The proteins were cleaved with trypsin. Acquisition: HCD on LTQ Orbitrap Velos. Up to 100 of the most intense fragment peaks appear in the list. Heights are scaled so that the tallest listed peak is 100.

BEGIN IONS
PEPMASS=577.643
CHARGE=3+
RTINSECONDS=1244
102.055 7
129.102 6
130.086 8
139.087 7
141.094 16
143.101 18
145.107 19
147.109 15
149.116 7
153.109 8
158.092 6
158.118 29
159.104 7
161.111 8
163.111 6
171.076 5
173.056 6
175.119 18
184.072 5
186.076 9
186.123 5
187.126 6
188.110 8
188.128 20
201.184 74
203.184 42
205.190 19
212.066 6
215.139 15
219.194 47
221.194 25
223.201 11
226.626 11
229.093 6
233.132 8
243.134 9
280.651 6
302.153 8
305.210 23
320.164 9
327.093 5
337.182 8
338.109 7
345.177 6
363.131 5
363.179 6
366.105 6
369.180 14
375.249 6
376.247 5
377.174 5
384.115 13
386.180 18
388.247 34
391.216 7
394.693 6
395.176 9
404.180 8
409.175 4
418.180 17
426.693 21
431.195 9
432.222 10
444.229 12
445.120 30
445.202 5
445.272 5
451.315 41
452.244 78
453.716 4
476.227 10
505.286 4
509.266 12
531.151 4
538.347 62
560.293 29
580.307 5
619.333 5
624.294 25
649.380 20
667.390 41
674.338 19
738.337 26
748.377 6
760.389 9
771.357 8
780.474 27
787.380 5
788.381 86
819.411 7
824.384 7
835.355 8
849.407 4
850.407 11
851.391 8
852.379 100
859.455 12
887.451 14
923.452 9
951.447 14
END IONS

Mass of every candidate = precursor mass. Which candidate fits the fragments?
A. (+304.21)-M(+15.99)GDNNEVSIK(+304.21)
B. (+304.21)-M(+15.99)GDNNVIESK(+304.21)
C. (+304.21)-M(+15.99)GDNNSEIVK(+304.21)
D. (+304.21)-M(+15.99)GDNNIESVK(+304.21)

(B)
Ion matches (b and y): 6 for A, 10 for B, 6 for C and 6 for D.

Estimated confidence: 99%
Peak assignments:
immonium E	102.055
whole tag	305.210
b_2-64	445.272
y_1	451.315
b_1	452.244
b_2	509.266
y_2	538.347
b_3-64	560.293
b_3	624.294
y_3-18	649.380
y_3	667.390
b_4-64	674.338
b_4	738.337
y_4	780.474
b_5-64	788.381
a_5	824.384
b_5-17	835.355
b_5	852.379
b_6-64	887.451
a_6	923.452
b_6	951.447